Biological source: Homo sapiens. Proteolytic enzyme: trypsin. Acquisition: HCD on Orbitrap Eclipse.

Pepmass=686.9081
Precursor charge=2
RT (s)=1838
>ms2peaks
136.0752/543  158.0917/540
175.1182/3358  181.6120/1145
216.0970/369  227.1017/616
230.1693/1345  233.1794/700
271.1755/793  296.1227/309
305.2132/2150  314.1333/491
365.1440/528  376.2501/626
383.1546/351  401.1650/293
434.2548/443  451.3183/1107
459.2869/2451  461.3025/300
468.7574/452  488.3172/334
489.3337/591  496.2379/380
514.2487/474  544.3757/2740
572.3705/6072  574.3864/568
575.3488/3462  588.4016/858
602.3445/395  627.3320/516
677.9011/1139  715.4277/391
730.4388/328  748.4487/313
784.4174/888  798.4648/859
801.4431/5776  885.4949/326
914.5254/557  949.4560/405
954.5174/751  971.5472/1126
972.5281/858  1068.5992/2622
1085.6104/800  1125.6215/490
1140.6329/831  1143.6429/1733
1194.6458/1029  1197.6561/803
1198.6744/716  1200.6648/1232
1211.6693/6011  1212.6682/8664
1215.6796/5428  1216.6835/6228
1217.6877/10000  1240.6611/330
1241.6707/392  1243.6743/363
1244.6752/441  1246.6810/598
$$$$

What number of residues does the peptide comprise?
Length: 10 residues.

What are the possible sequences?
[TMTpro]-PGIPESSLLR
Confidence in the match: 99%

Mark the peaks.
b3 (572.3705); y7 (801.4431); y5 (575.3488); y1 (175.1182); a3 (544.3757); b2 (459.2869); tag ion (305.2132); parent-H2O++ (677.9011); y9 (971.5472); y7-NH3 (784.4174); b5 (798.4648); b7 (972.5281); b8 (1085.6104); y2-NH3 (271.1755); b7-H2O (954.5174); y8 (914.5254); y1-NH3 (158.0917); internal PESSLL (627.3320); internal PES (314.1333); internal PESSL (514.2487); y4 (488.3172); b6 (885.4949); internal PES-H2O (296.1227); internal PESS (401.1650)

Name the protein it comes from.
General transcription factor 3C polypeptide 1 (GTF3C1, Q12789), residues 2014 to 2023.

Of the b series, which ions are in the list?
b2, b3, b5, b6, b7 and b8.